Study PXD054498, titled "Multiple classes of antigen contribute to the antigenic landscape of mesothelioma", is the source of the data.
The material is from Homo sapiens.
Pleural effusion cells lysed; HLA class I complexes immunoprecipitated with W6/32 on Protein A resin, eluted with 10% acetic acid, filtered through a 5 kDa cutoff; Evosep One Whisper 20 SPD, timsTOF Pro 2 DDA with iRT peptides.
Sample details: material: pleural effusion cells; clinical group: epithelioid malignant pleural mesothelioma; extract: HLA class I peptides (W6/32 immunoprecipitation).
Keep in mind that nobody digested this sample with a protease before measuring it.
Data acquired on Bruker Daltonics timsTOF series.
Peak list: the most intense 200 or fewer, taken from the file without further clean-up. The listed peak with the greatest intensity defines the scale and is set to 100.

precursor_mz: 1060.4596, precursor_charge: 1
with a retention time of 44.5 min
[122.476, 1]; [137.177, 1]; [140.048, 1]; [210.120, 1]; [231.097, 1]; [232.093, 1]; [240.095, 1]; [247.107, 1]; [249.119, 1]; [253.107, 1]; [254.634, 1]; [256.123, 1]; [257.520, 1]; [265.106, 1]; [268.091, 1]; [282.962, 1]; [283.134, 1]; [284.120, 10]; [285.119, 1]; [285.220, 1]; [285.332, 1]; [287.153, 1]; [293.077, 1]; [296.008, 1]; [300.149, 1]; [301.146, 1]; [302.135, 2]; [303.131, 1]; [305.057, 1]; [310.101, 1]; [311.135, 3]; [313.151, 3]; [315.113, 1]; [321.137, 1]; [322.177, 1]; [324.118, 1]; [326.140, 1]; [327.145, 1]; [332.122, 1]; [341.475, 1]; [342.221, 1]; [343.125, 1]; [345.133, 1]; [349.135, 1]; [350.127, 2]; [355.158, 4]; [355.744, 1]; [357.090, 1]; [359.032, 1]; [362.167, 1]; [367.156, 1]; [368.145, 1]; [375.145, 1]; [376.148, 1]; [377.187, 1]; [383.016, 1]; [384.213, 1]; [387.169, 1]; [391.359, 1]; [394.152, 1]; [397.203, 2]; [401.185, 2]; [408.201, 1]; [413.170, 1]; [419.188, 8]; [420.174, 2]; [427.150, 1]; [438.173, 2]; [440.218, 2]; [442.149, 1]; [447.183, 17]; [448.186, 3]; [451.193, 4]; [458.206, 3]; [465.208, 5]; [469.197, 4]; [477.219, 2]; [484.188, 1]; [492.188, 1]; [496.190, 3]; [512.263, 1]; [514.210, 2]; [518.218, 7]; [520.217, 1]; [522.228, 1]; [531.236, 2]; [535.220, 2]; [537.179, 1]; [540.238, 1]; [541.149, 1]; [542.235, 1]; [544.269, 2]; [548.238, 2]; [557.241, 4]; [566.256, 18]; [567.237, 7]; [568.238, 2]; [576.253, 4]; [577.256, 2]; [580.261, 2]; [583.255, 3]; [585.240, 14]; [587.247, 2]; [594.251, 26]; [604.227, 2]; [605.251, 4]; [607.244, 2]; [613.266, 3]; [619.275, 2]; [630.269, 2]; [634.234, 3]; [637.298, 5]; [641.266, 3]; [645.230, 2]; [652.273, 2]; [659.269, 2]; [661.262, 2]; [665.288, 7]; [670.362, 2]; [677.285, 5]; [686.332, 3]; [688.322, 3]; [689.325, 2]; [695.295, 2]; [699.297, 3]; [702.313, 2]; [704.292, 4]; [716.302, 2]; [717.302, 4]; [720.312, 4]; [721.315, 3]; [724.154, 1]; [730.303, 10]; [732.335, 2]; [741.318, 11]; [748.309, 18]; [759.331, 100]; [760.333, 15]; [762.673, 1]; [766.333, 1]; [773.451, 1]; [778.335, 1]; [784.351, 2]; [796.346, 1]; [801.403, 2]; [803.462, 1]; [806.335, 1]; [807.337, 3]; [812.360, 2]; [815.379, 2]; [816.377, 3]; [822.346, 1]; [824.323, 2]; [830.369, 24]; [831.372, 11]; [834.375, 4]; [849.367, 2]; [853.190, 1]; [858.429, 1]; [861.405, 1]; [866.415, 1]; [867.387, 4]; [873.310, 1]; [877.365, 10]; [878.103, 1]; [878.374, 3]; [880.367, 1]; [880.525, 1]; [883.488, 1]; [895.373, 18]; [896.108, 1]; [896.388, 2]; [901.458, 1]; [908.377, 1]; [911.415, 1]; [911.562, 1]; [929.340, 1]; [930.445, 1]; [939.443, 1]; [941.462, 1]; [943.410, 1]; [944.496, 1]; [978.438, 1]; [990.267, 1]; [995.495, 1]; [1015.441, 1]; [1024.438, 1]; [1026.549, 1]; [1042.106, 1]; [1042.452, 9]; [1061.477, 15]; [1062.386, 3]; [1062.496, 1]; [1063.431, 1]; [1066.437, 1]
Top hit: TEAPGEYFF
Confidence: confident
Modified residues: none | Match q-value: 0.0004 | Measured neutral mass: 1059.452 Da | Stretches of unproven order: T1-E2, P4-G5
Fragment ions:
b2 231.097
internal PGE 284.120
internal PGE 13C 285.119
b3 302.135
internal YF 311.135
y2 313.151
internal GEY-H2O 332.122
internal GEY 350.127
internal EAPG 355.158
internal PGEY 447.183
internal PGEY 13C 448.186
y3-H2O 458.206
b6-H2O 567.237
b6-H2O 13C 568.238
b6 585.240
y4-H2O 587.247
internal PGEYF 594.251
y4 605.251
a7 720.312
a7 13C 721.315
b7-H2O 730.303
y6-H2O 741.318
b7 748.309
y6 759.331
y6 13C 760.333
y7-H2O 812.360
y7 830.369
y7 13C 831.372
a8 867.387
b8-H2O 877.365
b8-H2O 13C 878.374
b8 895.373
b8 13C 896.388
precursor-H2O 1042.452